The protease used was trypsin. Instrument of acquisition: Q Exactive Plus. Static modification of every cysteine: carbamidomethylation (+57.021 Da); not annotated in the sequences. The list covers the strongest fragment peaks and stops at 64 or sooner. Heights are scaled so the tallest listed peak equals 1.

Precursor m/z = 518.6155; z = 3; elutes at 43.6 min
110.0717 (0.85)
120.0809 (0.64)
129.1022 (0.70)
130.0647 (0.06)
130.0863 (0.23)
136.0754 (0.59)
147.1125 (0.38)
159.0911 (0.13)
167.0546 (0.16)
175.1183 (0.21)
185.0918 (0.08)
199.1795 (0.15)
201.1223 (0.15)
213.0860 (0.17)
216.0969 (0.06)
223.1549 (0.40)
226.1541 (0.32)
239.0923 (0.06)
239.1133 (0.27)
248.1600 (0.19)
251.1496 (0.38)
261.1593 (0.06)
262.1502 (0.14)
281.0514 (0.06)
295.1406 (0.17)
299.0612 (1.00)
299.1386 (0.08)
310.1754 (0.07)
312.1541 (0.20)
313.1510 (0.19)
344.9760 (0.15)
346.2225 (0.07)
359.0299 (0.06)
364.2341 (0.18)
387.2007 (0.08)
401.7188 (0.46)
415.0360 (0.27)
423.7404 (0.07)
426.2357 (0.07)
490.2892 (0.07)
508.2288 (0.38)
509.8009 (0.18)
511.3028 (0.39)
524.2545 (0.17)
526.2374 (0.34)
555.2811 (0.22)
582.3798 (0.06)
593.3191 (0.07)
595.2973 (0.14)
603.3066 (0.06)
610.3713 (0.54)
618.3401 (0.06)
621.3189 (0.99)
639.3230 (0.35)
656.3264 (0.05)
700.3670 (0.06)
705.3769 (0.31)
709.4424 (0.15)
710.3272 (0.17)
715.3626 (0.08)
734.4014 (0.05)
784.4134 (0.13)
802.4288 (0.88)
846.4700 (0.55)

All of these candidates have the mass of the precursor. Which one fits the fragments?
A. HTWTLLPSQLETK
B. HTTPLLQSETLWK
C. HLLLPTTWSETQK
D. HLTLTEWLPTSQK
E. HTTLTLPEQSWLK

The answer is HTWTLLPSQLETK, option A. Count of matched b and y ions: 10 for A, 2 for B, 3 for C, 2 for D and 2 for E.

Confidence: 99%
Fragment annotation: 147.11 y1+, 248.16 y2+, 490.29 y4+, 618.34 y5+, 705.38 y6+, 802.43 y7+, 401.72 y7++, 239.11 b2+, 526.24 b4+, 639.32 b5+, 129.10 y1-H2O+, 130.09 y1-NH3+, 784.41 y7-H2O+, 508.23 b4-H2O+, 621.32 b5-H2O+, 734.40 b6-H2O+, 295.14 int PSQ-H2O, 313.15 int PSQ, 426.24 int LPSQ, 656.33 int PSQLET, 110.07 immonium H, 159.09 immonium W
Apparently also in the isolation window: HILFVVPKPDVYK [z=3] - 251.15 b2+, 310.18 y2+, 364.23 b3+, 511.30 b4+, 610.37 b5+, 709.44 b6+, 846.47 y7+